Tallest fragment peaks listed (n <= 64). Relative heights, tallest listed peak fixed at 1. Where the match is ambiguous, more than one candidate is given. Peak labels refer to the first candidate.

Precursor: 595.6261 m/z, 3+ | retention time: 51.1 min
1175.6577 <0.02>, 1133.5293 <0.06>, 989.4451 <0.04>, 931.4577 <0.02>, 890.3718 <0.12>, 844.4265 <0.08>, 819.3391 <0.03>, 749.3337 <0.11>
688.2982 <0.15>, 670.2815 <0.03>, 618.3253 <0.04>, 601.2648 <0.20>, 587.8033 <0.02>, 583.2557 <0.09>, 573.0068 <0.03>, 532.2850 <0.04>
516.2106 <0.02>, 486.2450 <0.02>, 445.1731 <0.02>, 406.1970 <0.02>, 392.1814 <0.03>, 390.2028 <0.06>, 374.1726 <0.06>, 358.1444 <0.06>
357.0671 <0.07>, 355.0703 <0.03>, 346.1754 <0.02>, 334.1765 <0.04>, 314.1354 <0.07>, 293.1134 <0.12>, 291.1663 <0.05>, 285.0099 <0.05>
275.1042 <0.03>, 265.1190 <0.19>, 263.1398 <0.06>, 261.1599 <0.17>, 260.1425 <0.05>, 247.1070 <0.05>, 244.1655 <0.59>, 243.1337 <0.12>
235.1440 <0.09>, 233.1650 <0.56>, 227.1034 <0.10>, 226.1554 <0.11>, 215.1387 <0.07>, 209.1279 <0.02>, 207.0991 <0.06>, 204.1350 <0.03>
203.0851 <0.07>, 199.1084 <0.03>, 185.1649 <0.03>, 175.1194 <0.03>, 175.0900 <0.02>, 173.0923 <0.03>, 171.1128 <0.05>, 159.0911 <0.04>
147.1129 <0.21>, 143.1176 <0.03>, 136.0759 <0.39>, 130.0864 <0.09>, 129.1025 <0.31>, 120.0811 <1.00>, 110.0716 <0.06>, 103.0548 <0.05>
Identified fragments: 147.1129 (y1), 244.1655 (y2), 618.3253 (y5), 844.4265 (y7), 931.4577 (y8), 1133.5293 (y10), 261.1599 (b2), 390.2028 (b3), 129.1025 (y1-H2O), 130.0864 (y1-NH3), 226.1554 (y2-H2O), 235.1440 (y4-H2O^2), 233.1650 (a2), 143.1176 (int(VA-CO)), 171.1128 (int(VA)), 175.0900 (int(AM-CO)), 199.1084 (int(PE-CO)), 203.0851 (int(AM)), 215.1387 (int(LE-CO)), 227.1034 (int(PE)), 243.1337 (int(LE)), 260.1425 (int(MK)), 263.1398 (int(YV)), 265.1190 (int(EY-CO)), 275.1042 (int(EY-H2O)), 293.1134 (int(EY)), 314.1354 (int(SPE)), 334.1765 (int(YVA)), 358.1444 (int(PEM)), 374.1726 (int(EYV-H2O)), 392.1814 (int(EYV)), 406.1970 (int(LEY)), 445.1731 (int(MSPE)), 601.2648 (int(PEMKD)), 120.0811 (imm F), 136.0759 (imm Y)
Top candidate: FLEYVAMSPEMKDPK
ID confidence: high
Calculated mass: 1783.8525 Da
Mass error: +2.2 ppm
Matched intensity: 80%
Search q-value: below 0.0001
Measured neutral mass: 1783.856 Da
Residues the ladder does not order: F1-L2, Y4-V5, A6-M7, P9-E10, M11-D13

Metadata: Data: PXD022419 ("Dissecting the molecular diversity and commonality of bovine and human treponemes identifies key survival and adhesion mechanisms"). Recorded for this sample: material: cell pellet. Enzyme used for proteolysis: trypsin. The mass spectrometer was Q Exactive.